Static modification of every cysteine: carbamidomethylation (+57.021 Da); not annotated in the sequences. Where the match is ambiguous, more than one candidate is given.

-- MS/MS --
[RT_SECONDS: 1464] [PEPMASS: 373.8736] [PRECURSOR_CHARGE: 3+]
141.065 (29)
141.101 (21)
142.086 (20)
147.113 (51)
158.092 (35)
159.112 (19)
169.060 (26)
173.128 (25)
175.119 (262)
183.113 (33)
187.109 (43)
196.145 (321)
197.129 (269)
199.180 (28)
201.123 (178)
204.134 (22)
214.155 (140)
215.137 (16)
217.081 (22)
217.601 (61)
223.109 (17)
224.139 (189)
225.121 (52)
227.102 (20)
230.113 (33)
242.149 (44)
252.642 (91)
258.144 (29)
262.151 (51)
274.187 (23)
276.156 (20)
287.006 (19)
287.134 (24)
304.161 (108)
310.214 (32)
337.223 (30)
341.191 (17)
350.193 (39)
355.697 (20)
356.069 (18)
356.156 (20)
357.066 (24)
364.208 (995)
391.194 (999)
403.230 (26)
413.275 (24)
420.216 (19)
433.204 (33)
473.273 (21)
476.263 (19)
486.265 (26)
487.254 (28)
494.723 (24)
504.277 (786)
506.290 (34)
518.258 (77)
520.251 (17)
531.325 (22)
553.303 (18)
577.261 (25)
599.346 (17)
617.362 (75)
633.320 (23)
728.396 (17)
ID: APGAFHVVHGK, probability 0.90
Mods: none; Elemental formula: C52H78N16O12; Calculated mass: 1118.5985 Da; Precursor error: +0.4 ppm; Bond coverage: 5 of 10; Observed mass: 1118.599 Da; Residues whose order the peaks leave open: G3-V8
Fragment ions:
141.101  a2
147.113  y1
187.109  y2-NH3
204.134  y2
341.191  y3
350.193  y10+++
476.263  y9++
487.254  b10++

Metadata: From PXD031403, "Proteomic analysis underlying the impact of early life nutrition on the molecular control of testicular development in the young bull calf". Biological source: Bos taurus. Protease used: trypsin. Mass spectrometer: Q Exactive. Fragmentation method: HCD.